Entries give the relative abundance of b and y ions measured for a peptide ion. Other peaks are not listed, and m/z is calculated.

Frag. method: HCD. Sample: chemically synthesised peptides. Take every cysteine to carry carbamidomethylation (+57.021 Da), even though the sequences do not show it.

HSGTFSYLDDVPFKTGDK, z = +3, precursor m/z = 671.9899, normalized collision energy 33
147.113 7 y1
225.098 11 b2
262.140 2 y2
282.120 1 b3
309.138 1 b6 2+
319.161 5 y3
383.167 5 b4
390.669 2 b7 2+
396.716 39 y7 2+
420.209 22 y4
446.250 5 y8 2+
447.211 3 b8 2+
503.764 1 y9 2+
504.725 1 b9 2+
530.236 9 b5
548.304 18 y5
561.277 1 y10 2+
617.268 27 b6
617.819 2 y11 2+
695.372 16 y6
780.331 42 b7
792.425 100 y7
816.401 1 y14 2+
891.493 10 y8
893.415 6 b8
895.436 1 y16 2+
934.429 1 b17 2+
1006.520 6 y9
1008.442 5 b9
1121.547 15 y10
1123.469 34 b10
1222.537 5 b11
1234.631 4 y11
1397.695 1 y12

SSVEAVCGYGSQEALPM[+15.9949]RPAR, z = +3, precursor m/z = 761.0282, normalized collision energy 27
175.071 10 b2
175.119 4 y1
274.140 7 b3
372.203 4 y6 2+
403.182 12 b4
474.219 14 b5
573.288 9 b6
664.841 14 y12 2+
746.372 6 y13 2+
774.883 49 y14 2+
854.898 100 y15 2+
904.433 48 y16 2+
939.951 48 y17 2+
1004.472 46 y18 2+
1054.007 5 y19 2+

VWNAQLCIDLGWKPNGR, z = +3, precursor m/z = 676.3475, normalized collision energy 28
175.119 3 y1
232.140 1 y2
286.155 40 b2
379.209 1 y6 2+
400.198 14 b3
407.720 1 y7 2+
443.236 33 y4
464.262 10 y8 2+
471.235 7 b4
521.775 4 y9 2+
571.331 10 y5
578.317 5 y10 2+
599.294 3 b5
658.332 28 y11 2+
714.874 39 y12 2+
757.410 4 y6
778.904 25 y13 2+
814.422 57 y14 2+
814.432 57 y7
871.444 100 y15 2+
927.516 11 y8
964.483 7 y16 2+
1042.543 9 y9
1155.627 5 y10
1315.658 6 y11
1428.742 3 y12

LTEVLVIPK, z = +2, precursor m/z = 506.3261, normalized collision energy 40
147.113 27 y1
215.139 18 b2
244.166 100 y2
344.182 4 b3
357.250 21 y3
443.250 20 b4
456.318 5 y4
556.334 4 b5
569.402 7 y5
668.471 9 y6
797.513 6 y7
898.561 4 y8

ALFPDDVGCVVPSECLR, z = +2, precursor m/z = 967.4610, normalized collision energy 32
175.119 6 y1
185.128 18 b2
288.203 2 y2
332.197 3 b3
429.250 1 b4
448.234 7 y3
544.277 1 b5
560.268 1 y9 2+
577.276 2 y4
659.304 1 b6
664.308 4 y5
758.372 2 b7
761.361 100 y6
801.866 9 y14 2+
815.393 1 b8
860.429 29 y7
875.400 5 y15 2+
959.498 14 y8
975.424 1 b9
1074.492 1 b10
1119.529 11 y9
1173.561 1 b11
1176.550 46 y10
1275.618 10 y11
1390.645 6 y12
1505.672 4 y13
1602.725 15 y14
1749.793 1 y15

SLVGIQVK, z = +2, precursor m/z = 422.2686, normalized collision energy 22
147.113 1 y1
201.123 53 b2
246.181 2 y2
300.192 8 b3
322.211 15 y6 2+
357.213 2 b4
374.240 3 y3
378.753 2 y7 2+
470.297 1 b5
487.324 4 y4
544.345 56 y5
598.356 1 b6
643.414 100 y6
697.424 1 b7
756.498 1 y7

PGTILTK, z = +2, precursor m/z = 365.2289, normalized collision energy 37
147.113 82 y1
155.081 52 b2
248.160 100 y2
256.129 99 b3
361.245 45 y3
369.213 36 b4
474.329 8 y4
482.297 3 b5
575.376 6 y5
632.398 21 y6

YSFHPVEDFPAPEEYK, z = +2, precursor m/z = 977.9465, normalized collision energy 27
147.113 8 y1
251.103 2 b2
310.176 27 y2
439.219 9 y3
535.230 91 b4
561.748 1 b9 2+
568.261 2 y4
610.275 1 b10 2+
632.283 5 b5
665.314 56 y5
694.320 1 b12 2+
710.835 7 y12 2+
731.351 9 b6
736.351 5 y6
758.841 1 b13 2+
779.365 26 y13 2+
823.362 3 b14 2+
833.404 33 y7
852.899 9 y14 2+
860.394 7 b7
896.415 5 y15 2+
904.894 2 b15 2+
975.421 23 b8
980.472 31 y8
1095.499 11 y9
1122.489 18 b9
1219.542 3 b10
1224.542 9 y10
1290.579 27 b11
1323.610 6 y11
1420.663 100 y12
1516.674 4 b13
1557.722 2 y13
1645.717 8 b14
1808.780 2 b15

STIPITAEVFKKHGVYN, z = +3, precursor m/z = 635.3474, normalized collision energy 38
133.061 100 y1
189.087 50 b2
296.124 24 y2
589.273 47 y5
696.867 42 y12 2+
717.368 35 y6
801.936 32 y14 2+
845.463 23 y7
992.531 36 y8
1091.600 14 y9
1291.679 16 y11
1392.727 17 y12

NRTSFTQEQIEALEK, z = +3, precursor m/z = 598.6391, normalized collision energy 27
147.113 19 y1
271.151 10 b2
276.155 18 y2
351.705 3 y6 2+
354.177 28 b6 2+
389.239 16 y3
418.206 11 b7 2+
459.231 21 b4
460.277 28 y4
480.256 3 y8 2+
482.728 29 b8 2+
546.757 19 b9 2+
589.319 98 y5
594.809 4 y10 2+
603.299 5 b10 2+
606.299 93 b5
702.403 100 y6
707.347 60 b6
830.462 69 y7
835.406 55 b7
959.504 74 y8
964.448 27 b8
1087.563 11 y9
1092.507 23 b9

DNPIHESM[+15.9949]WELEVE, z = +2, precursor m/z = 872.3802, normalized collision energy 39
148.060 100 y1
230.077 47 b2
247.129 65 y2
327.130 26 b3
440.214 19 b4
563.735 6 b9 2+
577.273 42 b5
706.315 48 b6
793.348 33 b7
940.383 60 b8
1126.462 28 b9
1255.505 20 b10

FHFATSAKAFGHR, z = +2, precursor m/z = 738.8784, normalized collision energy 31
175.119 42 y1
285.135 100 b2
432.203 44 b3
437.238 8 y8 2+
503.240 11 b4
587.305 10 y5
596.815 30 y11 2+
665.344 33 y12 2+
715.400 14 y6
873.469 23 y8
961.489 10 b9
974.517 34 y9
1045.554 54 y10
1192.622 95 y11
1302.638 9 b12

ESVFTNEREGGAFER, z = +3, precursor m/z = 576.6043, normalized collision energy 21
175.119 1 y1
217.082 5 b2
226.119 1 y3 2+
261.637 1 y4 2+
290.148 1 y5 2+
304.162 1 y2
316.150 3 b3
318.659 1 y6 2+
451.230 3 y3
461.230 6 y8 2+
463.219 1 b4
522.267 1 y4
525.752 9 y9 2+
575.262 1 b10 2+
579.289 3 y5
582.773 43 y10 2+
633.297 100 y11 2+
636.310 4 y6
706.831 86 y12 2+
712.826 1 b13 2+
756.365 20 y13 2+
765.353 2 y7
777.347 1 b14 2+
799.882 5 y14 2+

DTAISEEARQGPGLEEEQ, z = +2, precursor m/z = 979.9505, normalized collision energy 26
147.076 18 y1
217.082 15 b2
276.119 18 y2
288.119 91 b3
401.203 58 b4
405.162 17 y3
488.235 19 b5
534.204 22 y4
579.773 3 b11 2+
617.278 6 b6
647.288 5 y5
656.810 18 b13 2+
713.352 14 b14 2+
746.320 16 b7
777.873 12 b15 2+
779.853 7 y14 2+
801.362 70 y7
817.357 13 b8
836.395 7 y15 2+
842.395 13 b16 2+
858.384 56 y8
906.916 16 b17 2+
973.458 78 b9
986.443 20 y9
1101.517 98 b10
1142.544 41 y10
1158.539 100 b11
1213.581 29 y11
1255.591 3 b12
1312.613 9 b13
1342.623 15 y12
1425.697 36 b14
1471.666 9 y13
1554.740 13 b15
1558.698 15 y14